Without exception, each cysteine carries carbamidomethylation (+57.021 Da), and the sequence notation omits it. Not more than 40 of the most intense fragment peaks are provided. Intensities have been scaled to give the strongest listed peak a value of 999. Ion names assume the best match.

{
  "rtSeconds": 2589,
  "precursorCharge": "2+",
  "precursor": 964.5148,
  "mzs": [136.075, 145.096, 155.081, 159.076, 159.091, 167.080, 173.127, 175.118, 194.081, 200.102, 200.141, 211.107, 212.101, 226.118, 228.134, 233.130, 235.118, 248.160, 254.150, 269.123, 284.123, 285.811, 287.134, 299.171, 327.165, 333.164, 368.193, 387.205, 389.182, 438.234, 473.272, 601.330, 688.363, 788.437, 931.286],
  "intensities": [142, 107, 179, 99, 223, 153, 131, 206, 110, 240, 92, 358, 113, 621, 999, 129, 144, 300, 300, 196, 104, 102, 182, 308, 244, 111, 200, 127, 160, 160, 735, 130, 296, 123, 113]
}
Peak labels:
m/z 248.160: y2
m/z 473.272: y4
m/z 601.330: y6
m/z 688.363: y7
m/z 228.134: b2
m/z 299.171: b3
m/z 211.107: b2-NH3
m/z 368.193: b4-H2O
m/z 200.141: a2
m/z 159.076: AS internal
m/z 200.102: QA internal
m/z 226.118: PQ internal
m/z 269.123: QAS-H2O internal
m/z 287.134: QAS internal
m/z 327.165: PQT internal
m/z 387.205: TWV internal
m/z 159.091: imm W
Best hit: VQASIAANTWVVSGAPQTK - 90%
Monoisotopic mass: 1927.0163 Da
Mass error: -0.7 ppm
Backbone bonds with an ion: 6 of 18
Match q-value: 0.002
Precursor neutral mass: 1927.015 Da

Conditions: Proteins were subjected to digestion with trypsin. Fragmentation mode: HCD.